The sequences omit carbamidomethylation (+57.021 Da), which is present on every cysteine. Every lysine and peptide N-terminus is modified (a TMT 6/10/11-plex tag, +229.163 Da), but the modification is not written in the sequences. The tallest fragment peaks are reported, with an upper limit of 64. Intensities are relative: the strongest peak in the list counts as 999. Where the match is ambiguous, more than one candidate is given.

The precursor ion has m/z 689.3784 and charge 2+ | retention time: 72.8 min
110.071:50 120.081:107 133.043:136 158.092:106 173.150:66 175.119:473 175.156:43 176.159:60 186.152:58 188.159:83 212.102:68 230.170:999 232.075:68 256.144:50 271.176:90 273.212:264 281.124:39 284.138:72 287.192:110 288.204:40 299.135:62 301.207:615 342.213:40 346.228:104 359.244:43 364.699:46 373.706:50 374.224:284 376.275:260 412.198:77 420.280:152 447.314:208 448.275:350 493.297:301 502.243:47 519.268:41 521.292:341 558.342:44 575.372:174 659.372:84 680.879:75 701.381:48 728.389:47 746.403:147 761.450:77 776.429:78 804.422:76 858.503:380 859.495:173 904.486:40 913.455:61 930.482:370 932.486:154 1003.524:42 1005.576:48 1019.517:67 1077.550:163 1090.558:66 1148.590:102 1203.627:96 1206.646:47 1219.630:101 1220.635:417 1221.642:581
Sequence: AFPNSLCALR - high
Elemental formula: C58[13C]4H101N16[15N]O16S
Theoretical neutral mass: 1376.7437 Da
Matched intensity: 50%
Ion assignments: 120.081 = imm. F, 133.043 = imm. C(cam), 158.092 = y1-NH3, 175.119 = y1, 230.170 = intact tag, 271.176 = y2-NH3, 273.212 = a1, 281.124 = int. PNS-H2O, 288.204 = y2, 299.135 = int. PNS, 301.207 = b1, 342.213 = y3-NH3, 359.244 = y3, 420.280 = a2, 448.275 = b2, 502.243 = y4-NH3, 519.268 = y4, 659.372 = b4, 701.381 = y6-H2O, 728.389 = b5-H2O, 746.403 = b5, 859.495 = b6, 913.455 = y8-NH3, 930.482 = y8, 1019.517 = b7, 1077.550 = y9, 1090.558 = b8, 1203.627 = b9
Apparently also in the isolation window: GSFPWQAK, charge 2, m/z 689.90; its peaks: 374.224 = b2, 376.275 = y1, 447.314 = y2, 521.292 = b3, 575.372 = y3, 761.450 = y4, 804.422 = b5, 858.503 = y5, 932.486 = b6, 1003.524 = b7, 1005.576 = y6

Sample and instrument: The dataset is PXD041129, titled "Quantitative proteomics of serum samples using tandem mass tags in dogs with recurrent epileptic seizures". Organism of origin: Canis lupus. Serum proteins reduced, alkylated, acetone precipitated, trypsin digested, TMT six-plex labeled, combined with internal standard pool; nanoLC C18 120 min gradient, Q Exactive Plus DDA Top8. enzyme=trypsin.